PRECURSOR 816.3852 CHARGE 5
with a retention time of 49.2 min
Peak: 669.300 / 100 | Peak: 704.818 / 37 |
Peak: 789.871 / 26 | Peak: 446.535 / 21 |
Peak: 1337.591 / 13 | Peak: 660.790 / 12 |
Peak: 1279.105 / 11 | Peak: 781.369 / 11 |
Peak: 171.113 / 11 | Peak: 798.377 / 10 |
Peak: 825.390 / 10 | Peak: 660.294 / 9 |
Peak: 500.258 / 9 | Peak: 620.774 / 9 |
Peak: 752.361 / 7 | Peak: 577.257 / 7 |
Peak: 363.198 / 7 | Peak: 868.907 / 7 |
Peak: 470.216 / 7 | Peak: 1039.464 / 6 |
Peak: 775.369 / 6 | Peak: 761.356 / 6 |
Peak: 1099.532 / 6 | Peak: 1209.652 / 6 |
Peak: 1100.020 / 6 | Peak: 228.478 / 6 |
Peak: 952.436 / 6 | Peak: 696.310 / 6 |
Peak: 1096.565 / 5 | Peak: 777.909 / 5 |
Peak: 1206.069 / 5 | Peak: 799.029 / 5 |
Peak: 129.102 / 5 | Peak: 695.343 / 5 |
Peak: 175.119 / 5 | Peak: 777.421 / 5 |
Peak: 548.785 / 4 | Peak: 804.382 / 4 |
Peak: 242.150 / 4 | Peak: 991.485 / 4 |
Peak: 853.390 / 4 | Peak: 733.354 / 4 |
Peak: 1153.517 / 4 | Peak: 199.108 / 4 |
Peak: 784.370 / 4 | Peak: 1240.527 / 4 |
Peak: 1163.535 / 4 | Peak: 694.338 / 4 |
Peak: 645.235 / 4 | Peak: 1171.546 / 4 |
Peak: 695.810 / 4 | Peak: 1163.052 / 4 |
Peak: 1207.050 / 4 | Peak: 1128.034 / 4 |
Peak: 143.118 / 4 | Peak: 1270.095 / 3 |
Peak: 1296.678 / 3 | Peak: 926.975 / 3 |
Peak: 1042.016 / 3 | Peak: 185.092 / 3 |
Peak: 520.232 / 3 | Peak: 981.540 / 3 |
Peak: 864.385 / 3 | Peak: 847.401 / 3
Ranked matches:
- TPGDVLRLEDISKEPSDETDGSSAGLAPSNSGNSGHHSTR, 0.99
Chemical formula: C165H265N53O68
Calculated mass: 4076.8907 Da
Bonds covered: 26 of 39
Protein: SMC5-SMC6 complex localization factor protein 2 (SLF2, Q8IX21)
Residues: 382-421
Neutral mass: 4076.890 Da
Annotated peaks: 669.30 [y13++]; 704.82 [y14++]; 789.87 [y16++]; 446.54 [y13+++]; 1337.59 [y13]; 660.79 [y13-NH3++]; 1279.11 [b25++]; 781.37 [y7]; 171.11 [a2]; 825.39 [y17++]; 660.29 [y13-H2O++]; 500.26 [y4]; 620.77 [y12++]; 752.36 [b21+++]; 577.26 [y11++]; 363.20 [y3]; 868.91 [y18++]; 1039.46 [y10]; 761.36 [y15++]; 1099.53 [b20++]; 1209.65 [b11]; 952.44 [y9]; 696.31 [y14-NH3++]; 1096.57 [b10]; 1206.07 [b23-H2O++]; 175.12 [y1]; 777.42 [b14++]; 548.79 [b10++]; 242.15 [internal AGL]; 991.49 [b18++]; 733.35 [b20+++]; 1153.52 [y11]; 199.11 [b2]; 1240.53 [y12]; 694.34 [y6]; 645.24 [internal PSDETD]; 1171.55 [b22++]; 695.81 [y14-H2O++]; 1163.05 [b22-NH3++]; 1128.03 [b21++]; 1270.10 [b25-H2O++]; 1296.68 [b12]; 926.98 [b17++]; 1042.02 [b19++]; 185.09 [internal PS]; 520.23 [y10++]; 981.54 [b9]

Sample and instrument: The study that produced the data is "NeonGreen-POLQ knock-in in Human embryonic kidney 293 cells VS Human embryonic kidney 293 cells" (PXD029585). The origin of the sample is Homo sapiens. Sample conditions: strain: HEK-293T; material: nuclear extract; extract: mNeonGreen-Trap immunoprecipitation. Protease for the digest: trypsin. How were the spectra acquired? On Orbitrap Exploris 480, using HCD.